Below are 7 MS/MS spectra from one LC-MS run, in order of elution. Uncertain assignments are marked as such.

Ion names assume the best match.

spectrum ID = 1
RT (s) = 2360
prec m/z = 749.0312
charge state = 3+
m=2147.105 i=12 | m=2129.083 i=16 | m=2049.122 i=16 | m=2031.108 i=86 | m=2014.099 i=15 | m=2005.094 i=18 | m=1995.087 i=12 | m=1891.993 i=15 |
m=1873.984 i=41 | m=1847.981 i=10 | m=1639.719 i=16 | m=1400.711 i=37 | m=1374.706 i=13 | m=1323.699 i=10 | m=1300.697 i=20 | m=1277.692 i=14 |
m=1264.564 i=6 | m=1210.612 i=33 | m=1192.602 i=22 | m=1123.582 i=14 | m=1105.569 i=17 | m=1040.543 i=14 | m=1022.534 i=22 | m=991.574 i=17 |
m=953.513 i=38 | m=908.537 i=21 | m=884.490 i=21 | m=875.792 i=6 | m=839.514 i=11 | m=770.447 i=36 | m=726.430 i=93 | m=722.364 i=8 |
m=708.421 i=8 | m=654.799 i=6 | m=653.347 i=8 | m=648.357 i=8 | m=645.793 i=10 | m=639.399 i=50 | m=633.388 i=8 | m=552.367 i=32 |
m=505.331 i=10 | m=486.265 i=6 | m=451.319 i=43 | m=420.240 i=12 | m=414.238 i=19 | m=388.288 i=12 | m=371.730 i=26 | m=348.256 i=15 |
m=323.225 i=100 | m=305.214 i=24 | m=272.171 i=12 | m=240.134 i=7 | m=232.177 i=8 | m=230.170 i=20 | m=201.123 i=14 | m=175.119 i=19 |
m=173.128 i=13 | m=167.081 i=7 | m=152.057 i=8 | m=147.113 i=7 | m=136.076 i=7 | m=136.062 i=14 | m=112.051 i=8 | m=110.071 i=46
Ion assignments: 110.071 (imm H) | 305.214 (intact tag) | 414.238 (b5++) | 451.319 (y1) | 486.265 (b7++) | 505.331 (b2) | 552.367 (y2) | 633.388 (b3) | 639.399 (y3) | 654.799 (b10-H3PO4++) | 708.421 (y4-H2O) | 726.430 (y4) | 770.447 (b4) | 839.514 (y5) | 884.490 (b6) | 908.537 (y6-H3PO4) | 953.513 (b7-H2O) | 1040.543 (b8-H3PO4)
Possible sequences:
* [TMTpro]-ISQHGGSS[Phospho]TS[Phospho]LSSTK[TMTpro] - 55%
* [TMTpro]-ISQHGGSST[Phospho]S[Phospho]LSSTK[TMTpro] - 30%
* [TMTpro]-ISQHGGS[Phospho]STS[Phospho]LSSTK[TMTpro] - 5%
Too few site-determining ions to place the modification firmly.
From protein: Serine/threonine-protein kinase DCLK1 (Dclk1, O08875)
Taxon: Rattus norvegicus

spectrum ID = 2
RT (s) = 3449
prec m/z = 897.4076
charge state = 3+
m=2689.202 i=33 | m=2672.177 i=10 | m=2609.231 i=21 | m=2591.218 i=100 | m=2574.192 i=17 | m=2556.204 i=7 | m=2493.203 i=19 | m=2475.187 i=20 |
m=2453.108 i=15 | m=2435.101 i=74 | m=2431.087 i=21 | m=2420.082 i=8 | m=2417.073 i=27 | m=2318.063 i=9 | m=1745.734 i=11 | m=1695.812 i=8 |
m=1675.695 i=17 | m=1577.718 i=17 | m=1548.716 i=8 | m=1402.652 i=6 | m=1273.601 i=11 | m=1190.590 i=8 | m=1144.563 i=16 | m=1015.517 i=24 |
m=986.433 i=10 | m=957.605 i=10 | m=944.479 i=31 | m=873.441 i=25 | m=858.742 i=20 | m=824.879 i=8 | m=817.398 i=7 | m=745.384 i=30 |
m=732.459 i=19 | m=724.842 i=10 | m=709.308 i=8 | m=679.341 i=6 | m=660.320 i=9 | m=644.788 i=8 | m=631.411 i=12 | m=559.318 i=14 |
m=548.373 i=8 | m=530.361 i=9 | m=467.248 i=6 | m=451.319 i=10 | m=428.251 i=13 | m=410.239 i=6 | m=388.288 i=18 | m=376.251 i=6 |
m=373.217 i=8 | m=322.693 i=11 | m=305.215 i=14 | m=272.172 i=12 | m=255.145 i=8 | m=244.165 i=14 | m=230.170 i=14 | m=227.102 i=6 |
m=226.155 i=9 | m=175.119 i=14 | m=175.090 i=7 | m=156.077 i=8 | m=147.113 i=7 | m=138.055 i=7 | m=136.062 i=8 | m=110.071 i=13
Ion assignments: 175.119 (y1) | 255.145 (y2-NH3) | 272.172 (y2) | 305.215 (intact tag) | 322.693 (b3-H3PO4++) | 373.217 (b4-H3PO4++) | 467.248 (b6-H3PO4++) | 559.318 (y5) | 644.788 (b8++) | 660.320 (b9-H3PO4++) | 709.308 (b9++) | 724.842 (b10-H3PO4++) | 745.384 (y7) | 824.879 (b12-H3PO4++) | 873.441 (y8) | 944.479 (y9) | 1015.517 (y10) | 1144.563 (y11) | 1190.590 (b8-H3PO4) | 1273.601 (y12) | 1402.652 (y13) | 1577.718 (b11-H3PO4) | 1675.695 (b11)
Possible sequences:
* [TMTpro]-RNS[Phospho]TMGEQEEEAAQGESSLPR - 95%

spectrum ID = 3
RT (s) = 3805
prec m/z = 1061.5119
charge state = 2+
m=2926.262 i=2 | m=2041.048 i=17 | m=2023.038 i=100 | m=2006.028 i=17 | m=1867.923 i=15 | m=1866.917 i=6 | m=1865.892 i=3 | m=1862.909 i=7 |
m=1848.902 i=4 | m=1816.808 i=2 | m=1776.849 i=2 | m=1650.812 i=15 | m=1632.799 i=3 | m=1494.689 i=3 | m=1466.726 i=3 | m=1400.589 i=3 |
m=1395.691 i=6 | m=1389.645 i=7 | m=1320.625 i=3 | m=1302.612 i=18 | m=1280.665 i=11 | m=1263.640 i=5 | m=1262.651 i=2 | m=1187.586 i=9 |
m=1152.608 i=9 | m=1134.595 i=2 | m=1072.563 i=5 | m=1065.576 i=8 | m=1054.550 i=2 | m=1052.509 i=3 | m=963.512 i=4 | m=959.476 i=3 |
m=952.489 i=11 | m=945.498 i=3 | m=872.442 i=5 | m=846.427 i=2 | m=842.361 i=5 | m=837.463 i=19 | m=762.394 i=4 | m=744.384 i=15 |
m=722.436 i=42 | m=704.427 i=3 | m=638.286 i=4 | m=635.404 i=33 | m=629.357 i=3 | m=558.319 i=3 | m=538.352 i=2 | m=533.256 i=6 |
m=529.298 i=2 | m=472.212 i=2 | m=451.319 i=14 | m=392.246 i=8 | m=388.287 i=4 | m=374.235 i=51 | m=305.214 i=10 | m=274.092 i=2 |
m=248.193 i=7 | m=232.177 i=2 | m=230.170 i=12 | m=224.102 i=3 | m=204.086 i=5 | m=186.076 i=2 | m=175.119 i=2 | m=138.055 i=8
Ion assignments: 305.214 (intact tag) | 451.319 (y1) | 472.212 (b1) | 538.352 (y2) | 558.319 (b3-H3PO4) | 629.357 (b4-H3PO4) | 635.404 (y3) | 638.286 (b3-H2O) | 704.427 (y4-H2O) | 722.436 (y4) | 744.384 (b5-H3PO4) | 837.463 (y5) | 842.361 (b5) | 872.442 (b6-H3PO4) | 952.489 (y6) | 959.476 (b7-H3PO4) | 1052.509 (p-H2O++) | 1065.576 (y7) | 1072.563 (b8-H3PO4) | 1134.595 (y8-H2O) | 1152.608 (y8) | 1187.586 (b9-H3PO4) | 1262.651 (y9-H2O) | 1263.640 (y9-NH3) | 1280.665 (y9) | 1302.612 (b10-H3PO4) | 1389.645 (b11-H3PO4) | 1395.691 (y10) | 1400.589 (b10) | 1466.726 (y11) | 1632.799 (y13-H2O) | 1650.812 (y13)
Possible sequences:
* [TMTpro]-S[Phospho]PSADQSLDDSPSK[TMTpro] - 99%

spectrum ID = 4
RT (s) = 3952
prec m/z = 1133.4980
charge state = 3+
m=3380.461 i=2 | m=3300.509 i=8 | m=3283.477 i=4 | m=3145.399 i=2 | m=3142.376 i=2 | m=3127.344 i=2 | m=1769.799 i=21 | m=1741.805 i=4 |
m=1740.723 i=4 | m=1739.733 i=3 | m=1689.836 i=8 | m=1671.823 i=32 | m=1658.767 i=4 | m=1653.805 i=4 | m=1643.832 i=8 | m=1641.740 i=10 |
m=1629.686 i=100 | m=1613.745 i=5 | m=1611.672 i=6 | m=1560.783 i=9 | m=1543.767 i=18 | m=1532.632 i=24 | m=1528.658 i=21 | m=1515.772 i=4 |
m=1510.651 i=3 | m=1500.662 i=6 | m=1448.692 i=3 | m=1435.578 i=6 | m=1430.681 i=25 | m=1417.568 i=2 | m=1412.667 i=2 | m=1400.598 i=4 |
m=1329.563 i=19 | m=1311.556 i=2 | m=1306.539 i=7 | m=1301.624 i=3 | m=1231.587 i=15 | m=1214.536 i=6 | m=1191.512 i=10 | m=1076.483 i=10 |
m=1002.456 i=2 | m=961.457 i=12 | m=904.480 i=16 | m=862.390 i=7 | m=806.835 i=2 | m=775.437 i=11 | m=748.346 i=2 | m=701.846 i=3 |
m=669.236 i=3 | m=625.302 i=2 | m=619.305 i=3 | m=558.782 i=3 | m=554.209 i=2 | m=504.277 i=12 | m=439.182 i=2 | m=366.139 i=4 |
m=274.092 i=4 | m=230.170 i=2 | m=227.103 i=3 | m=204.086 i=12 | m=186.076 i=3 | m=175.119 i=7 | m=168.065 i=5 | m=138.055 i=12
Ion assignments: 175.119 (y1) | 227.103 (internal-EP) | 439.182 (internal-PPED) | 504.277 (y4) | 554.209 (internal-PPEDD) | 558.782 (b8-H3PO4++) | 619.305 (y5) | 669.236 (internal-PPEDDD) | 748.346 (y6) | 775.437 (b5-H3PO4) | 806.835 (y14-NH3++) | 862.390 (y7) | 904.480 (b6-H3PO4) | 961.457 (y8) | 1002.456 (b6) | 1076.483 (y9) | 1191.512 (y10) | 1214.536 (b8) | 1231.587 (b9-H3PO4) | 1306.539 (y11) | 1311.556 (b9-H2O) | 1329.563 (b9) | 1400.598 (b10) | 1417.568 (y12-H2O) | 1430.681 (b11-H3PO4) | 1435.578 (y12) | 1500.662 (a11) | 1510.651 (b11-H2O) | 1528.658 (b11) | 1532.632 (y13) | 1543.767 (b12-H3PO4) | 1611.672 (y14-H2O) | 1613.745 (a12) | 1629.686 (y14) | 1641.740 (b12) | 1671.823 (b13-H3PO4) | 1739.733 (y15-H2O) | 1740.723 (y15-NH3) | 1741.805 (a13) | 1769.799 (b13)
Possible sequences:
* [TMTpro]-TSRGS[Phospho]EPDDAQLQPPEDDDVNEDTVER - 60%
* [TMTpro]-TS[Phospho]RGSEPDDAQLQPPEDDDVNEDTVER - 35%
Too few site-determining ions to place the modification firmly.
From protein: RELT-like protein 2 (Rell2, Q5FVJ4)
Taxon: Rattus norvegicus

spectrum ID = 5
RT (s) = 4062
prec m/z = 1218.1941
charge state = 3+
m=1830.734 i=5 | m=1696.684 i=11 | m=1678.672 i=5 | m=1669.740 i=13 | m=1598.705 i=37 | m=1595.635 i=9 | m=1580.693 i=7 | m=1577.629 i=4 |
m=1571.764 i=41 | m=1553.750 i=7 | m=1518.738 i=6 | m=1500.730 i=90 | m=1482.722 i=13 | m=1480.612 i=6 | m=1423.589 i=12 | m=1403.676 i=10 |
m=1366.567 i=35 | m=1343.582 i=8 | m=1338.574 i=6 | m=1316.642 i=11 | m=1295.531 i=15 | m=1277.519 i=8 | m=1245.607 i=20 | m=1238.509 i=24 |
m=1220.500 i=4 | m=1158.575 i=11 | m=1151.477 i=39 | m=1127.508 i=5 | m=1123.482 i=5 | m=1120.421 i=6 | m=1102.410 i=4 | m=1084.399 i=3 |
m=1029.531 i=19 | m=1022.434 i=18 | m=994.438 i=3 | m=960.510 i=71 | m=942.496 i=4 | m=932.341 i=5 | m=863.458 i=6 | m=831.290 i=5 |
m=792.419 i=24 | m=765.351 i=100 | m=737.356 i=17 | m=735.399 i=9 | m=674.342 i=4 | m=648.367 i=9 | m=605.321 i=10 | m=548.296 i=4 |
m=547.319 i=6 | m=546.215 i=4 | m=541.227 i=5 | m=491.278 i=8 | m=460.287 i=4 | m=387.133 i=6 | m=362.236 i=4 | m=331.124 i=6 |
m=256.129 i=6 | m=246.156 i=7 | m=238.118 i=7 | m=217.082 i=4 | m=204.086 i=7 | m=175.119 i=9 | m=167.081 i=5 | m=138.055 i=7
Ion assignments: 175.119 (y1) | 217.082 (internal-ES) | 238.118 (internal-APS-H2O) | 246.156 (y2) | 256.129 (internal-APS) | 331.124 (internal-GGDT) | 362.236 (b1) | 387.133 (internal-PC[Carbamidomethyl]E) | 460.287 (y4) | 491.278 (b2) | 547.319 (y5) | 548.296 (b3) | 605.321 (b4) | 648.367 (y6) | 735.399 (y7) | 737.356 (a5) | 765.351 (b5) | 792.419 (y8) | 863.458 (y9) | 942.496 (y10-H2O) | 960.510 (y10) | 994.438 (a7) | 1022.434 (b7) | 1029.531 (y11-H3PO4) | 1123.482 (a8) | 1127.508 (y11) | 1151.477 (b8) | 1158.575 (y12-H3PO4) | 1220.500 (b9-H2O) | 1238.509 (b9) | 1245.607 (y13-H3PO4) | 1277.519 (b10-H2O) | 1295.531 (b10) | 1316.642 (y14-H3PO4) | 1338.574 (a11) | 1343.582 (y13) | 1366.567 (b11) | 1403.676 (y15-H3PO4) | 1423.589 (b12) | 1480.612 (b13) | 1500.730 (y16-H3PO4) | 1571.764 (y17-H3PO4) | 1577.629 (b14-H2O) | 1580.693 (y16-H2O) | 1595.635 (b14) | 1598.705 (y16) | 1669.740 (y17) | 1678.672 (b15-H2O) | 1696.684 (b15)
Possible sequences:
* [TMTpro]-GEGGC[Carbamidomethyl]PC[Carbamidomethyl]ESGAGGDTSTVAPSASES[Phospho]PAGSTSTLAR - 99%
From protein: Transmembrane protein 132A (Tmem132a, Q80WF4)
Taxon: Rattus norvegicus

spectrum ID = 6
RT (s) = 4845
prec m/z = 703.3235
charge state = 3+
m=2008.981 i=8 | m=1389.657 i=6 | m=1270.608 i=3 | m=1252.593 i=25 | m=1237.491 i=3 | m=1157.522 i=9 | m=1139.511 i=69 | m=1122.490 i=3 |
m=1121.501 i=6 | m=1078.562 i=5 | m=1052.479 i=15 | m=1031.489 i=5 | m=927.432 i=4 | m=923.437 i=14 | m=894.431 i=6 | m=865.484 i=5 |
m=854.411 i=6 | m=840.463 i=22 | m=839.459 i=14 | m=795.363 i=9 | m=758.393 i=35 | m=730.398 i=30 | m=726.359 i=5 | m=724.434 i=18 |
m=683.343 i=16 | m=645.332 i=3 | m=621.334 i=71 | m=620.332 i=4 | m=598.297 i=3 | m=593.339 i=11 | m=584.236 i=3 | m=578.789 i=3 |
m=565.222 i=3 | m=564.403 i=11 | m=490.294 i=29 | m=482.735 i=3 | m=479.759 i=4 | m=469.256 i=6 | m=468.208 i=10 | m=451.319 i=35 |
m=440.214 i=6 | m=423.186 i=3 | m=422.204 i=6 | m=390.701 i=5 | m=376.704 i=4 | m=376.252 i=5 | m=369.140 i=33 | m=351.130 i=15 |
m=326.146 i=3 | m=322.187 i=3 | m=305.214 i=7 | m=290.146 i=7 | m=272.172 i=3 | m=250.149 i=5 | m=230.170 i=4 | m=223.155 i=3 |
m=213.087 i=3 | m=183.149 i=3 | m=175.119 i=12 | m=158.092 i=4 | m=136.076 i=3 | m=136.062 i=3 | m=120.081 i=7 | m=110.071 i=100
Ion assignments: 110.071 (imm H) | 120.081 (imm F) | 158.092 (y1-NH3) | 175.119 (y1) | 305.214 (intact tag) | 322.187 (y2) | 376.252 (b1) | 469.256 (y3) | 479.759 (b6++) | 490.294 (b2) | 578.789 (b8-H3PO4++) | 593.339 (a3) | 598.297 (y4) | 621.334 (b3) | 726.359 (y5) | 730.398 (a4) | 758.393 (b4) | 854.411 (y6) | 923.437 (y7-H3PO4) | 1052.479 (y8-H3PO4) | 1139.511 (y9-H3PO4) | 1237.491 (y9) | 1252.593 (y10-H3PO4) | 1389.657 (y11-H3PO4)
Possible sequences:
* [TMTpro]-ANMHISES[Phospho]QQEFFR - 99%
From protein: Proliferation-inducing protein 13 (C13h1orf21, A6ICT2)
Taxon: Rattus norvegicus

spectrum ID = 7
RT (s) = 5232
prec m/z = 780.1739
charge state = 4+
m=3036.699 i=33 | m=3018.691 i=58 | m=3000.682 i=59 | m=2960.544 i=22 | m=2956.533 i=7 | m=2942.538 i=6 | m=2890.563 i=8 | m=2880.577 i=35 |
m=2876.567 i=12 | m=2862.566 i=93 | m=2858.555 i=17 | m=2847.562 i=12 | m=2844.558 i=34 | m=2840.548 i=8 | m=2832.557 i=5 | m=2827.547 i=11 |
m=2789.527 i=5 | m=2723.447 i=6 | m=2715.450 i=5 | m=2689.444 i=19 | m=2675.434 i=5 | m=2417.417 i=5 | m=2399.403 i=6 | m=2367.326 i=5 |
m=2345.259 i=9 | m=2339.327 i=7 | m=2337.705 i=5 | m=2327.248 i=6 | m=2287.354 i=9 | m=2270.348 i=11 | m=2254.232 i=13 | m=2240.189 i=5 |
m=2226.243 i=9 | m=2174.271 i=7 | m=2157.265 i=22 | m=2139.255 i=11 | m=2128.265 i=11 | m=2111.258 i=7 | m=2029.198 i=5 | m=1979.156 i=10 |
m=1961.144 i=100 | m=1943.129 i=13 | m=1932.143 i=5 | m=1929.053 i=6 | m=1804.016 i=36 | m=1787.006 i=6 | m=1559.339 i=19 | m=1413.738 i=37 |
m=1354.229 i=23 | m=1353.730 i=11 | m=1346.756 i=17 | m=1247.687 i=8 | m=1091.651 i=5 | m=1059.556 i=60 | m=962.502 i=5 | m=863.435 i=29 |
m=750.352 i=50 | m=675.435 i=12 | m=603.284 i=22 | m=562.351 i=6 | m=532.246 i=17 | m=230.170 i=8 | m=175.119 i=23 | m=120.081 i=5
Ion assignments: 120.081 (imm F) | 175.119 (y1) | 532.246 (y5) | 562.351 (b3) | 603.284 (y6) | 675.435 (b4) | 750.352 (y7) | 863.435 (y8) | 962.502 (y9) | 1059.556 (y10) | 1091.651 (b7) | 1559.339 (p++) | 1929.053 (y16-H3PO4) | 1961.144 (b13-H3PO4) | 2157.265 (b15-H3PO4) | 2270.348 (b16-H3PO4) | 2345.259 (y19-H3PO4) | 2417.417 (b17-H3PO4)
Possible sequences:
* [TMTpro]-GVTIPYRPK[TMTpro]PSSS[Phospho]PVIFAGGQDR - 55%
* [TMTpro]-GVTIPYRPK[TMTpro]PSS[Phospho]SPVIFAGGQDR - 20%
* [TMTpro]-GVTIPYRPK[TMTpro]PS[Phospho]SSPVIFAGGQDR - 15%
Too few site-determining ions to place the modification firmly.
From protein: Poly(rC) binding protein 2 (Pcbp2, A0A8I6AP00)
Taxon: Rattus norvegicus

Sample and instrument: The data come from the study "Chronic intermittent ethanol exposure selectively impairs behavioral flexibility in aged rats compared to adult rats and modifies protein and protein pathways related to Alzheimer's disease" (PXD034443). The sample under study is from Rattus norvegicus. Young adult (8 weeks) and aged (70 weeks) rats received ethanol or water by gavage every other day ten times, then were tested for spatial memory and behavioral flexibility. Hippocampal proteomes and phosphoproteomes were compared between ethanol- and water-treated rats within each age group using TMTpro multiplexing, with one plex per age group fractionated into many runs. The sample: material: hippocampus; time: young adult (8 weeks old at start); extract: phosphopeptide enrichment; tmt mix: ethanol gavage and water gavage rats; fraction: 3. The peptides come from proteins digested with trypsin. The experiment used Q Exactive HF as its mass spectrometer.